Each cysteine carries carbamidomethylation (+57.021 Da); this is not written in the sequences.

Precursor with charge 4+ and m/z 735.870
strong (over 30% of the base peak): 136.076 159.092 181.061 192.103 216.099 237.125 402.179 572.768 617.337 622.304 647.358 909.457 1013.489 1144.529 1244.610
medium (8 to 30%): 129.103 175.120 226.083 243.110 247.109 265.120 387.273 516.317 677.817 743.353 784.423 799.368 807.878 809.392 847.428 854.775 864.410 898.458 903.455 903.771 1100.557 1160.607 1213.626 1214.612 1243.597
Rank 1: TEEEKIRVDILENQVMDNHMELVR (fairly high)
Monoisotopic mass: 2939.4481 Da; Explained intensity: 45%; Source protein: Glutathione S-transferase Mu 5 (GSTM5, P46439); Position in protein: 90-113; Taxon: Homo sapiens; Neutral mass: 2939.451 Da; Residues the ladder does not order: T1-D9, N13-Q14, L22-V23
Annotation:
175.120: y1
243.110: internal-NQ
387.273: y3
516.317: y4
572.768: y9^2
622.304: y10^2
647.358: y5
677.817: y11-NH3^2
743.353: y12^2
784.423: y6
799.368: y13-NH3^2
807.878: y13^2
864.410: y14^2
898.458: y7
1013.489: y8
1100.557: b9
1144.529: y9
1243.597: y10
1244.610: y10 iso1

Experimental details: Taxonomy: Homo sapiens. The experiment used HCD for fragmentation.